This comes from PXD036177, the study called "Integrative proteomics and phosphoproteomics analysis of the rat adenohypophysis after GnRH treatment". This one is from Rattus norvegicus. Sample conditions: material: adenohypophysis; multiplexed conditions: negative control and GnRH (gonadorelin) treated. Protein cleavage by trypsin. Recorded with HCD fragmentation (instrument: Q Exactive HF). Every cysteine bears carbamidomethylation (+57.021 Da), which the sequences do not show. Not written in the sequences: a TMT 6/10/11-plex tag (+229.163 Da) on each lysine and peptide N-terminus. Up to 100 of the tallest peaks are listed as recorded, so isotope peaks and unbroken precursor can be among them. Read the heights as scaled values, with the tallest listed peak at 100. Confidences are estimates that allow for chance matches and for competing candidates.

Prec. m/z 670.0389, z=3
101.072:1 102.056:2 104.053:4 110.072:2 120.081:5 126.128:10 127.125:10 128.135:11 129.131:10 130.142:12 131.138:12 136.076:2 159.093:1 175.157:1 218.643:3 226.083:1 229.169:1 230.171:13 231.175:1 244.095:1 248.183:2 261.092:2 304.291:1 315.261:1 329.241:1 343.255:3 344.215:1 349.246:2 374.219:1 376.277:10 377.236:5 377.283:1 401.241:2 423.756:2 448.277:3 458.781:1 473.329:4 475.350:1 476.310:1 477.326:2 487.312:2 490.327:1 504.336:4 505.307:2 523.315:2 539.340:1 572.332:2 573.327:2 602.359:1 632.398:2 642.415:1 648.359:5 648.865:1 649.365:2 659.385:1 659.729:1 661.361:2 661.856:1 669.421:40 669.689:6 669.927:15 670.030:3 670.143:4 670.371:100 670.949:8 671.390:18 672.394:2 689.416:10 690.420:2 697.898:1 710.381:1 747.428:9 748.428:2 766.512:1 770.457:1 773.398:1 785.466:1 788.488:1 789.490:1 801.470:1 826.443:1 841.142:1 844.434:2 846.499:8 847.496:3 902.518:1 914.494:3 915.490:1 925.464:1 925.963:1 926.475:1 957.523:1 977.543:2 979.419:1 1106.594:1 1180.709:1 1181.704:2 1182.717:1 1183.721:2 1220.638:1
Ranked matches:
1. ISSMVVMENVGQQK [99%]
Elemental formula: C80[13C]8H152N20[15N]2O26S2
Calculated monoisotopic mass: 2007.0899 Da
Precursor mass error: +2.5 ppm
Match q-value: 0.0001
Precursor neutral mass: 2007.095 Da
Stretches of unproven order: S2-M4
Fragment ions:
whole tag	230.171
tag reporter	131.138
tag reporter	130.142
tag reporter	128.135
y4	689.416
tag reporter	126.128
y1	376.277
tag reporter	127.125
tag reporter	129.131
b5	747.428
b6	846.499
b4	648.359
immonium M	104.053
y2	504.336
b1	343.255
b6 iso1	847.496
b5 iso1	748.428
y4 iso1	690.420
b7	977.543
immonium E	102.056
y2-NH3	487.312
y3	632.398
b4 iso1	649.365
b8	1106.594
y1 iso1	377.283
whole tag iso1	231.175
immonium Q	101.072
y6	902.518
b9	1220.638
y5	788.488
a1	315.261
y5 iso1	789.490